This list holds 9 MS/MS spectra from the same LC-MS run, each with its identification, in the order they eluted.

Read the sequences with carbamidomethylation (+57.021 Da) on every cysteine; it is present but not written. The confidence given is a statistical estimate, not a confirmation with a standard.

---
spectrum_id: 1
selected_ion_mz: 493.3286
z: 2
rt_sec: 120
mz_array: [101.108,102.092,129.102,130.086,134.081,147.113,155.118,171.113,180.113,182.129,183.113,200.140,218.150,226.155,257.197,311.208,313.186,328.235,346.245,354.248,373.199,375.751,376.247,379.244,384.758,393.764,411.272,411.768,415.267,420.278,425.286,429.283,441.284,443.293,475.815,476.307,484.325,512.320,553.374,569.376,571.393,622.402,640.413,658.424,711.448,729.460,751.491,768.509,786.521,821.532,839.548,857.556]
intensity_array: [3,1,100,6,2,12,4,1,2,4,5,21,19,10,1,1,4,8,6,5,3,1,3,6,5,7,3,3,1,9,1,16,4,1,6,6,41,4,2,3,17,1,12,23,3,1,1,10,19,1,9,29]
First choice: KAKSPKKAK
Confidence in the match: almost certain
Could also be: none
Precursor error: -1.8 ppm; Matched intensity: 91%; Bonds covered: 8 of 8
Annotated peaks: a1 (101.11), y1-H2O (129.10), y1-NH3 (130.09), y1 (147.11), b2-H2O (182.13), b2-NH3 (183.11), b2 (200.14), y2 (218.15), internal PK (226.16), internal KK (257.20), b3-NH3 (311.21), internal KSP (313.19), b3 (328.24), y3 (346.25), internal PKK (354.25), b7-H2O(2+) (375.75), b7-NH3(2+) (376.25), b7(2+) (384.76), y7(2+) (393.76), b8-H2O(2+) (411.27), b8-NH3(2+) (411.77), b4 (415.27), b8(2+) (420.28), internal PKKA (425.29), y8(2+) (429.28), internal KSPK (441.28), p-H2O(2+) (484.33), b5 (512.32), y5 (571.39), b6-H2O (622.40), b6 (640.41), y6 (658.42), b7 (768.51), y7 (786.52), b8-H2O (821.53), b8 (839.55), y8 (857.56)

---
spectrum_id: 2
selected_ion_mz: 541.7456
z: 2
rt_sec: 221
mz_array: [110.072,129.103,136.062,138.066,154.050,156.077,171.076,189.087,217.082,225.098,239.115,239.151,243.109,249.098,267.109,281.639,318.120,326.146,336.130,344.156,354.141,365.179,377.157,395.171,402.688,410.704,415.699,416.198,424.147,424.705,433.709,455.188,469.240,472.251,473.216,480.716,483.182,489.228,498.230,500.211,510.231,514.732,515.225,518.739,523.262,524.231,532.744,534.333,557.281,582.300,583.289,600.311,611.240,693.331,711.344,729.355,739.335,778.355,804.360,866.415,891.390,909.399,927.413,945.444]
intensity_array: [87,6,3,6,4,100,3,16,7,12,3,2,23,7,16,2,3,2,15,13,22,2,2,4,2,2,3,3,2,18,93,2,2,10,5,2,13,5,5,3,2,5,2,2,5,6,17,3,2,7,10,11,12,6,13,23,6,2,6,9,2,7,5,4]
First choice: SEHEQKTSH
Confidence in the match: almost certain
Could also be: none
Precursor error: -2.0 ppm; Matched intensity: 87%; Bonds covered: 8 of 8
Annotated peaks: immonium H (110.07), y1-H2O (138.07), y1 (156.08), a2 (189.09), b2 (217.08), y2-H2O (225.10), internal EH-CO (239.12), y2 (243.11), internal EH-H2O (249.10), internal EH (267.11), a3 (326.15), b3-H2O (336.13), y3 (344.16), b3 (354.14), y6(2+) (365.18), y7-H2O(2+) (424.71), y7(2+) (433.71), a4 (455.19), y4 (472.25), b4 (483.18), y8-H2O(2+) (489.23), y8(2+) (498.23), internal HEQK (523.26), p-H2O(2+) (532.74), y5-H2O (582.30), y5-NH3 (583.29), y5 (600.31), b5 (611.24), y6-H2O (711.34), y6 (729.36), b6 (739.34), y7 (866.42), b8-H2O (909.40), b8 (927.41)

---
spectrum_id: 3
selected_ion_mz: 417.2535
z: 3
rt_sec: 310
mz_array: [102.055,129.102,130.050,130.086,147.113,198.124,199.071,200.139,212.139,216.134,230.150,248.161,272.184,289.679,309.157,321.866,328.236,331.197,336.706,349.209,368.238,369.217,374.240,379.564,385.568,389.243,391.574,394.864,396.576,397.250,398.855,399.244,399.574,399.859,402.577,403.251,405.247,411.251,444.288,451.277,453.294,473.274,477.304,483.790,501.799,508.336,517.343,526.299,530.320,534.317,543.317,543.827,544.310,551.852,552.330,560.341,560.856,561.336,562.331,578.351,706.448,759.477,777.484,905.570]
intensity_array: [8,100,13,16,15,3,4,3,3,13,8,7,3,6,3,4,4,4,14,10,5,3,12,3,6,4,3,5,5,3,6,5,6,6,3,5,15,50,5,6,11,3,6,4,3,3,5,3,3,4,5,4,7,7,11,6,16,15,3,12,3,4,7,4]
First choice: (+42.01)-SSKKAKTKTTK
Confidence in the match: almost certain
Could also be: none
Precursor error: -1.2 ppm; Matched intensity: 76%; Bonds covered: 10 of 10
Annotated peaks: a1 (102.06), y1-H2O (129.10), b1 (130.05), y1-NH3 (130.09), y1 (147.11), internal SK-H2O (198.12), b2-H2O (199.07), internal KA (200.14), internal SK (216.13), y2-H2O (230.15), y2 (248.16), y5(2+) (289.68), internal KKA (328.24), y3-H2O (331.20), b6(2+) (336.71), y3 (349.21), y10(3+) (374.24), y7(2+) (389.24), p-H2O(3+) (411.25), y8-H2O(2+) (444.29), b8(2+) (451.28), y8(2+) (453.29), b4 (473.27), y4 (477.30), b9(2+) (501.80), y9-H2O(2+) (508.34), y9(2+) (517.34), b5-H2O (526.30), b10-H2O(2+) (543.32), b5 (544.31), y10-H2O(2+) (551.85), b10(2+) (552.33), y5-H2O (560.34), y10(2+) (560.86), y5 (578.35), y6 (706.45), y7-H2O (759.48), y7 (777.48)

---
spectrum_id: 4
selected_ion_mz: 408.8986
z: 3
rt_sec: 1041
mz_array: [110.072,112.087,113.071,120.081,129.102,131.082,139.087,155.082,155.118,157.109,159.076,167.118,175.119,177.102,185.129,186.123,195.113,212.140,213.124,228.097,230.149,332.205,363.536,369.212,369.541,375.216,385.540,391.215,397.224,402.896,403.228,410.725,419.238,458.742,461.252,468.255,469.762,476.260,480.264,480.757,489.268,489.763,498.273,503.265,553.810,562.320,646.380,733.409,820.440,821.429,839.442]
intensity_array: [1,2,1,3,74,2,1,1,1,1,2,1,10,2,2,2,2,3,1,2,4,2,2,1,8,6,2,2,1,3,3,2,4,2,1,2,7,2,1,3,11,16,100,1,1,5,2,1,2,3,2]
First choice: TKGTSSFGKRR
Confidence in the match: almost certain
Could also be: none
Precursor error: +0.4 ppm; Matched intensity: 62%; Bonds covered: 6 of 10
Annotated peaks: immonium R-NH3 (112.09), immonium F (120.08), internal GT-CO (131.08), y1-H2O (157.11), internal GT (159.08), y1 (175.12), internal KG (186.12), b2-H2O (212.14), b2-NH3 (213.12), b2 (230.15), y5(2+) (332.21), y10(3+) (375.22), p-H2O(3+) (402.90), p-H2O(3+) iso1 (403.23), y7-NH3(2+) (410.73), y7(2+) (419.24), y8-NH3(2+) (461.25), y8(2+) (469.76), y9-H2O(2+) (489.27), y9-NH3(2+) (489.76), y9(2+) (498.27), y10-NH3(2+) (553.81), y10(2+) (562.32), y5-NH3 (646.38), y6-NH3 (733.41), y7-NH3 (820.44)

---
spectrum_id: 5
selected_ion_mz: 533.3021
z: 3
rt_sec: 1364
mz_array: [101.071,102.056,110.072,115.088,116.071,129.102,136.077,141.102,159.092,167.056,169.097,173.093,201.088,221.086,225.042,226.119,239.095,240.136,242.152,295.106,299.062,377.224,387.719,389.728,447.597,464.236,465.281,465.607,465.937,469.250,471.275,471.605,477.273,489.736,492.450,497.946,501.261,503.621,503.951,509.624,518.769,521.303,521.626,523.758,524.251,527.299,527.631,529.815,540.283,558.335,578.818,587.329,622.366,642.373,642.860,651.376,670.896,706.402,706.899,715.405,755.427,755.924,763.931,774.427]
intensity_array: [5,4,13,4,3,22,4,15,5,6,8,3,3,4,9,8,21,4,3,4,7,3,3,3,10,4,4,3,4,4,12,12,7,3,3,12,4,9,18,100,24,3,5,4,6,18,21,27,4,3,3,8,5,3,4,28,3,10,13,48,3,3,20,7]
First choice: APQKDRKPKRSTW
Confidence in the match: almost certain
Could also be: none
Precursor error: -0.2 ppm; Matched intensity: 56%; Bonds covered: 6 of 12
Annotated peaks: immonium Q (101.07), a2 (141.10), immonium W (159.09), b2 (169.10), y6(2+) (387.72), y11(3+) (477.27), y12(3+) (509.62), y8-NH3(2+) (521.30), p-H2O(3+) (527.30), p-NH3(3+) (527.63), y8(2+) (529.82), b5 (540.28), y9-NH3(2+) (578.82), y9(2+) (587.33), y10-H2O(2+) (642.37), y10-NH3(2+) (642.86), y10(2+) (651.38), y11-H2O(2+) (706.40), y11-NH3(2+) (706.90), y11(2+) (715.41), y12(2+) (763.93), y6 (774.43)

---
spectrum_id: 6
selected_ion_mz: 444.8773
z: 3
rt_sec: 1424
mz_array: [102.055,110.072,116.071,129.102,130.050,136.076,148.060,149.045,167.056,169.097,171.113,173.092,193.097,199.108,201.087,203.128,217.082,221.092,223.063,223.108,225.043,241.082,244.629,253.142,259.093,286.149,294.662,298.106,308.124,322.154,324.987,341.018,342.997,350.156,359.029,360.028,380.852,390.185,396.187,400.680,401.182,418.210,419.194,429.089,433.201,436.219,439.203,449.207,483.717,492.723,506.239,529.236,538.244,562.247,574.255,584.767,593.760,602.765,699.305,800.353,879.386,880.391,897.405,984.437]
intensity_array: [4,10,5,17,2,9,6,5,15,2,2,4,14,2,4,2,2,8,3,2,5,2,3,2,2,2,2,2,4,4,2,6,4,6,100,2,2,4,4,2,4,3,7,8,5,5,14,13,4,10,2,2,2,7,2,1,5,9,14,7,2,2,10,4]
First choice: KGYSPTHREEE
Confidence in the match: almost certain
Could also be: none
Precursor error: -0.4 ppm; Matched intensity: 39%; Bonds covered: 8 of 10
Annotated peaks: immonium E (102.06), immonium H (110.07), y1-H2O (130.05), immonium Y (136.08), y1 (148.06), b2-NH3 (169.10), y2-H2O (259.09), internal GYS (308.12), y5(2+) (350.16), y6(2+) (400.68), b4-H2O (418.21), b4-NH3 (419.19), b4 (436.22), p-NH3(3+) (439.20), y7(2+) (449.21), y8-H2O(2+) (483.72), y8(2+) (492.72), y4 (562.25), y9(2+) (574.26), b10-NH3(2+) (584.77), y10-H2O(2+) (593.76), y10(2+) (602.77), y5 (699.31), y6 (800.35), y7 (897.41), y8 (984.44)

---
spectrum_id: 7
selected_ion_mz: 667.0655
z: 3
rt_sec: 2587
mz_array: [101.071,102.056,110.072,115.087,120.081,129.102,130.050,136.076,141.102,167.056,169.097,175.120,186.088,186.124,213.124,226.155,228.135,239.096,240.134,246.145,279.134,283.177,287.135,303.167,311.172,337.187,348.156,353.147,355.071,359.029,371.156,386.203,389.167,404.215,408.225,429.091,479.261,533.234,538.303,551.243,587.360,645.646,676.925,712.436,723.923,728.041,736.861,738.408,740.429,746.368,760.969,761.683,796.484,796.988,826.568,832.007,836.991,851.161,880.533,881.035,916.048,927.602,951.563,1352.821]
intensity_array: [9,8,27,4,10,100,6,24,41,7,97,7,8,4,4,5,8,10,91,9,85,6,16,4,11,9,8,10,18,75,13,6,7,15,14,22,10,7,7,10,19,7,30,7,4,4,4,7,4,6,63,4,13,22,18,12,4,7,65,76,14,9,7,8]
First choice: PAAPAAPAPAEKTPVKKKAR
Confidence in the match: almost certain
Could also be: none
Precursor error: +0.4 ppm; Matched intensity: 53%; Bonds covered: 11 of 19
Annotated peaks: immonium E (102.06), a2 (141.10), b2 (169.10), y1 (175.12), b3 (240.13), internal AAPA (311.17), b4 (337.19), b5 (408.23), b6 (479.26), y17(3+) (587.36), y12(2+) (676.93), y13(2+) (712.44), b16-H2O(2+) (740.43), y14(2+) (760.97), y15(2+) (796.48), y15(2+) iso1 (796.99), y7 (826.57), y16(2+) (832.01), y17(2+) (880.53), y17(2+) iso1 (881.04), y18(2+) (916.05), y8 (927.60), y19(2+) (951.56), y12 (1352.82)

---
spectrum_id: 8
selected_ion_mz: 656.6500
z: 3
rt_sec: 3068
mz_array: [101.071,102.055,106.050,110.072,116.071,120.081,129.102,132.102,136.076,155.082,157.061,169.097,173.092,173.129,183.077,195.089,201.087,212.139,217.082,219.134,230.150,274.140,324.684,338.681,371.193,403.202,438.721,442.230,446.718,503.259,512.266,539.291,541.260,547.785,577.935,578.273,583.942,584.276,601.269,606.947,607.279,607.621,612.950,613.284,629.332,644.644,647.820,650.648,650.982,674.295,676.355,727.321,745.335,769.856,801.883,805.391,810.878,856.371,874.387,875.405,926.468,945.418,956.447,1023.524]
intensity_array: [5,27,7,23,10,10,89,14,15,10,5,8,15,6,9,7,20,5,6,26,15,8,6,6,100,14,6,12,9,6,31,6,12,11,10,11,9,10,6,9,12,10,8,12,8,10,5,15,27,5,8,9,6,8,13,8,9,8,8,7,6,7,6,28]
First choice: EATKEDAEAPGIRDHESL
Confidence in the match: almost certain
Could also be: none
Precursor error: +2.5 ppm; Matched intensity: 49%; Bonds covered: 10 of 17
Annotated peaks: a1 (102.06), immonium H (110.07), y1 (132.10), internal PG (155.08), internal AP (169.10), a2 (173.09), b2-H2O (183.08), b2 (201.09), internal TK-H2O (212.14), internal ES (217.08), y2 (219.13), internal TK (230.15), a3 (274.14), y9-H2O(2+) (503.26), y9(2+) (512.27), internal PGIRD (539.29), b5-H2O (541.26), y10(2+) (547.79), y12(2+) (647.82), p-H2O(3+) (650.65), p-NH3(3+) (650.98), b6 (674.30), internal PGIRDH (676.36), b7-H2O (727.32), b7 (745.34), y14(2+) (769.86), b15-H2O(2+) (801.88), b15(2+) (810.88), b8-H2O (856.37), b8 (874.39), b16(2+) (875.41), y8 (926.47), b9 (945.42), y9 (1023.52)

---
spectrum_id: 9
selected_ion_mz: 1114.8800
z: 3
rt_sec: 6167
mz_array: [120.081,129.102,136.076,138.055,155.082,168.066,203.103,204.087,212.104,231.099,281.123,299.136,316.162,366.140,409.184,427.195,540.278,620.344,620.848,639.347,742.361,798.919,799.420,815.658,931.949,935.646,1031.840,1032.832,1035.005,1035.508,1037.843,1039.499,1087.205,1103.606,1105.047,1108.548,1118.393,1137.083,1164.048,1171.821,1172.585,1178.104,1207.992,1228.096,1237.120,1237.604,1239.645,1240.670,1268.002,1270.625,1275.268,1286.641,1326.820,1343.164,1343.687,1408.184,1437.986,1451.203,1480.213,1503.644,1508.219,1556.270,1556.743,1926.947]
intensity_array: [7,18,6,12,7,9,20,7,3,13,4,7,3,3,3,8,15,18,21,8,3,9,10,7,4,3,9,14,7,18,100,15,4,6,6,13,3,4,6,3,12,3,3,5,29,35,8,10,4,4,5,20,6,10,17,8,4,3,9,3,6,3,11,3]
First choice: TEPGGSQLVEQFTQQDLEDGRLGLEVGRPEG with an M+1 precursor
Confidence in the match: highly likely
Could also be: none
Matched intensity: 54%; Bonds covered: 9 of 30
Annotated peaks: immonium F (120.08), a2 (203.10), internal PGG (212.10), b2 (231.10), internal PGGS (299.14), internal PGGSQ (427.20), internal PGGSQL (540.28), y12(2+) (620.34), y12(2+) iso1 (620.85), y15(2+) (798.92), y15(2+) iso1 (799.42), y19(2+) (1035.01), y19(2+) iso1 (1035.51), y29(3+) (1037.84), y20(2+) (1108.55), y21-NH3(2+) (1164.05), y21(2+) (1172.59), y22-H2O(2+) (1228.10), y22(2+) (1237.12), y23(2+) (1286.64), y24(2+) (1343.16), y29(2+) (1556.27)

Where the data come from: The origin of the sample is Homo sapiens. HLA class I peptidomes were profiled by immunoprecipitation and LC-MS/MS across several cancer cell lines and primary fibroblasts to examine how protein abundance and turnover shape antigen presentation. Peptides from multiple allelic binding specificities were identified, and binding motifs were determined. Sample details: strain: HCT116; material: cells; extract: HLA class I bound peptides (immunoprecipitation); method: Q Exactive. Fragmented by HCD.